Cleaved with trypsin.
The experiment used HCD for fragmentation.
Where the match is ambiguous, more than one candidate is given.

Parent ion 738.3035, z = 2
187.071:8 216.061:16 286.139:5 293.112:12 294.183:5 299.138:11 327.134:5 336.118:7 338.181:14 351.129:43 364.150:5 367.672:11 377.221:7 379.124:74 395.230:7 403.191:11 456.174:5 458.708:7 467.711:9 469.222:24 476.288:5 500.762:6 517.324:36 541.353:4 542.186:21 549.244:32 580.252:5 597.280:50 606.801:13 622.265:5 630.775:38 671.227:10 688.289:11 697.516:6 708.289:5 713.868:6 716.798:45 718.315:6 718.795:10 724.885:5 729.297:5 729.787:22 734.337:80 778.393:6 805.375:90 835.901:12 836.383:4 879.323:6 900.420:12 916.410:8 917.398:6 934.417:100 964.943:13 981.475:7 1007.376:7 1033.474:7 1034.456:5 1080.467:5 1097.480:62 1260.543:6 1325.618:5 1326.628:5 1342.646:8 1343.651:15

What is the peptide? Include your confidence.
[Carbamyl]-GDYYEAHQMYR
Match probability: 99%

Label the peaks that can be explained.
b(2)+ at 216.061, int. YE at 293.112, int. YY-CO at 299.138, int. YY at 327.134, y(2)+ at 338.181, a(3)+ at 351.129, int. YEA at 364.150, y(5)++ at 367.672, b(3)+ at 379.124, y(6)++ at 403.191, int. YYE at 456.174, y(7)-H2O++ at 458.708, y(7)++ at 467.711, y(3)+ at 469.222, b(4)+ at 542.186, y(8)++ at 549.244, y(4)-NH3+ at 580.252, y(4)+ at 597.280, y(9)-NH3++ at 622.265, y(9)++ at 630.775, b(5)+ at 671.227, y(10)++ at 688.289, prec-H2O++ at 729.297, prec-NH3++ at 729.787, y(5)+ at 734.337, y(6)+ at 805.375, b(7)+ at 879.323, y(7)-H2O+ at 916.410, y(7)-NH3+ at 917.398, y(7)+ at 934.417, b(8)+ at 1007.376, y(8)+ at 1097.480, y(9)+ at 1260.543